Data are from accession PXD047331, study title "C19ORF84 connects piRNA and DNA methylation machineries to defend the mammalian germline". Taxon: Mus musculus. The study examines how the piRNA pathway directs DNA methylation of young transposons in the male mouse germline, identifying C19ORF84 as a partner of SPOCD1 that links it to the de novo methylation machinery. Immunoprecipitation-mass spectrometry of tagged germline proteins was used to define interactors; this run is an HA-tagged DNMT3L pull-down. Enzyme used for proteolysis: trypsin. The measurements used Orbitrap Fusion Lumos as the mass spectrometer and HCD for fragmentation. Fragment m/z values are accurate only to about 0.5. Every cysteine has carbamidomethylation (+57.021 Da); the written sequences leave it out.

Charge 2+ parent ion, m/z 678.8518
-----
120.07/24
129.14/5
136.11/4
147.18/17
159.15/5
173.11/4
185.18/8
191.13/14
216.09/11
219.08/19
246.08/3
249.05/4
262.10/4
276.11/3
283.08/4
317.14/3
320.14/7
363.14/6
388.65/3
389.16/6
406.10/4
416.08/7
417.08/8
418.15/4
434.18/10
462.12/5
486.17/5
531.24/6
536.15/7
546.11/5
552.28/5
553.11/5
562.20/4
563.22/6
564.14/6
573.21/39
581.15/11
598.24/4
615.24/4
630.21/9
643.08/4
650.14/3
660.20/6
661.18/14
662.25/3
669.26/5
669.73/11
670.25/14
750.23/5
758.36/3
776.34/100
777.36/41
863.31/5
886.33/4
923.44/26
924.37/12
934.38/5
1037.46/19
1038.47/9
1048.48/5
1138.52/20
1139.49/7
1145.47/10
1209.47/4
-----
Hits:
* FATNFPFNTAVK: 0.99
Chemical formula: C65H93N15O17; Monoisotopic mass: 1355.6874 Da; Mass error: +1.2 ppm; Matched intensity: 62%; Bond coverage: 8 of 11; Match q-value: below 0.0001; Protein match: Inactive serine protease 35 (Prss35, Q8C0F9); Location: 138-149; Protein's organism: Mus musculus
Fragment ions:
-----
120.07/24 <unassigned>
129.14/5 <y1-H2O>
136.11/4 <unassigned>
147.18/17 <y1>
159.15/5 <unassigned>
173.11/4 <unassigned>
185.18/8 <unassigned>
191.13/14 <a2>
216.09/11 <unassigned>
219.08/19 <b2>
246.08/3 <y2>
249.05/4 <unassigned>
262.10/4 <unassigned>
276.11/3 <unassigned>
283.08/4 <unassigned>
317.14/3 <y3>
320.14/7 <b3>
363.14/6 <unassigned>
388.65/3 <y7++>
389.16/6 <unassigned>
406.10/4 <a4>
416.08/7 <b4-H2O>
417.08/8 <b4-NH3>
418.15/4 <unassigned>
434.18/10 <b4>
462.12/5 <unassigned>
486.17/5 <unassigned>
531.24/6 <unassigned>
536.15/7 <unassigned>
546.11/5 <unassigned>
552.28/5 <unassigned>
553.11/5 <unassigned>
562.20/4 <unassigned>
563.22/6 <b5-H2O>
564.14/6 <b5-NH3>
573.21/39 <unassigned>
581.15/11 <b5>
598.24/4 <unassigned>
615.24/4 <unassigned>
630.21/9 <unassigned>
643.08/4 <unassigned>
650.14/3 <unassigned>
660.20/6 <b6-H2O>
661.18/14 <b6-NH3>
662.25/3 <unassigned>
669.26/5 <unassigned>
669.73/11 <p-H2O++>
670.25/14 <unassigned>
750.23/5 <unassigned>
758.36/3 <y7-H2O>
776.34/100 <y7>
777.36/41 <y7 M+1>
863.31/5 <unassigned>
886.33/4 <unassigned>
923.44/26 <y8>
924.37/12 <y8 M+1>
934.38/5 <unassigned>
1037.46/19 <y9>
1038.47/9 <y9 M+1>
1048.48/5 <unassigned>
1138.52/20 <y10>
1139.49/7 <y10 M+1>
1145.47/10 <unassigned>
1209.47/4 <y11>
-----